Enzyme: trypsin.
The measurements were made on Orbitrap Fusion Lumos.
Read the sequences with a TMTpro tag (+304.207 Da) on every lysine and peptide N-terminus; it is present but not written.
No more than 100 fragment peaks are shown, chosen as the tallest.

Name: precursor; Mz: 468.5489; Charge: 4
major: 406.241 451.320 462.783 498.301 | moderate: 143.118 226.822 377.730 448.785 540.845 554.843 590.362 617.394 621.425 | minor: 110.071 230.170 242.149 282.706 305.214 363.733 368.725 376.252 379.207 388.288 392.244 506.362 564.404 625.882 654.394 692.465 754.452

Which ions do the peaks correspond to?
451.320 [y1], 564.404 [y2], 282.706 [y2²⁺], 621.425 [y3], 692.465 [y4], 376.252 [b1], 617.394 [b3], 754.452 [b4], 377.730 [b4²⁺], 406.241 [b5²⁺], 462.783 [b6²⁺], 498.301 [b7²⁺], 554.843 [b8²⁺], 590.362 [b9²⁺], 625.882 [b10²⁺], 654.394 [b11²⁺], 368.725 [b4-H2O²⁺], 242.149 [internal IQ], 379.207 [internal IQH], 110.071 [immonium H], 305.214 [intact tag]

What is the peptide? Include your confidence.
AIQHGLAIAAGIK (almost certain)

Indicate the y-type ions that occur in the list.
y1, y2, y3 and y4.

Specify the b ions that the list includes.
b1, b3, b4, b5, b6, b7, b8, b9, b10 and b11.

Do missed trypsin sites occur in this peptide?
It has none.

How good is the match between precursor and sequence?
With a calculated m/z of 468.5485, the error comes to +0.8 ppm.